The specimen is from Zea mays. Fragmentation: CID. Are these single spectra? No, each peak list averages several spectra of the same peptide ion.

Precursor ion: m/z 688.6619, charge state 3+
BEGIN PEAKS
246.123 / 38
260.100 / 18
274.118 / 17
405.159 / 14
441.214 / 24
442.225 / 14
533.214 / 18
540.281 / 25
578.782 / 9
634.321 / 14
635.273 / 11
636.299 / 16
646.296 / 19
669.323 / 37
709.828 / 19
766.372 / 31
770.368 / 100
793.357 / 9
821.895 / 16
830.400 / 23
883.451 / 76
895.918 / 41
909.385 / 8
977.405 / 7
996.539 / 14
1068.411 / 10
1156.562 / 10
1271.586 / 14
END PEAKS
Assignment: C[Carbamidomethyl]IMQLFDC[Carbamidomethyl]LLTEVHER [very strong]
Mods: carbamidomethylation on C1 and carbamidomethylation on C8
Monoisotopic mass: 2062.9638 Da
Cleavages seen: 12 of 15
Peaks accounted for: 441.214 y3, 540.281 y4, 669.323 y5, 770.368 y6, 883.451 y7, 442.225 y7^2, 996.539 y8, 1156.562 y9, 578.782 y9^2, 1271.586 y10, 636.299 y10^2, 709.828 y11^2, 766.372 y12^2, 830.400 y13^2, 895.918 y14^2, 274.118 b2, 405.159 b3, 533.214 b4, 646.296 b5, 793.357 b6, 1068.411 b8, 821.895 y13-NH3^2, 246.123 a2, 260.100 int. MQ